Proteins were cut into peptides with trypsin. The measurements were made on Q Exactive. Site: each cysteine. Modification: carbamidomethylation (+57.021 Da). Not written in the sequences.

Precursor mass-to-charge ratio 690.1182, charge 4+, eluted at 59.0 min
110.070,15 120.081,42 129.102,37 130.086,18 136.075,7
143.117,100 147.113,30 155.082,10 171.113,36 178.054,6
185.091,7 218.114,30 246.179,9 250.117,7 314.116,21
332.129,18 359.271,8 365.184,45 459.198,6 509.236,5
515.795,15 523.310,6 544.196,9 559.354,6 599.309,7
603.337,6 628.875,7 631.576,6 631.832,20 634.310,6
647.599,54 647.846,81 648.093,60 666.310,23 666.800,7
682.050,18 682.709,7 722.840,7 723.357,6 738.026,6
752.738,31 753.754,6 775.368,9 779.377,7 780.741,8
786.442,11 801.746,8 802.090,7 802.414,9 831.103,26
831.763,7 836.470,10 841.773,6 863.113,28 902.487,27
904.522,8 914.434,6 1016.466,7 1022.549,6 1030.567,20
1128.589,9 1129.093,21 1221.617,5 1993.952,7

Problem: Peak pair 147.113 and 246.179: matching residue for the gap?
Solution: gap=99.066; residue=valine (V); residue mass=99.068

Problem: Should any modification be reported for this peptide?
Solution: Yes. Modification list: oxidation on M5.

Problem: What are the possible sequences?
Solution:
* AVPSM[Oxidation]PDVHHVSLDLLKDEVAELVK (0.98)

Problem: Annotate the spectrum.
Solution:
110.07 immonium H
129.10 y1-18
130.09 y1-17
143.12 a2
147.11 y1
171.11 b2
246.18 y2
314.12 int(PSM[Oxidation]-18)
332.13 int(PSM[Oxidation])
359.27 y3
515.80 y9^2+
559.35 y5
603.34 y16^3+
628.88 y11^2+
682.05 y18^3+
752.74 y20^3+
786.44 y14^2+
801.75 y21^3+
863.11 y23^3+
902.49 y8
904.52 y16^2+
1030.57 y9

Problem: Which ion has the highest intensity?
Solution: Ion: a2. m/z: 143.117. Corresponds to the first 2 residues (AV), charge 1+, minus CO.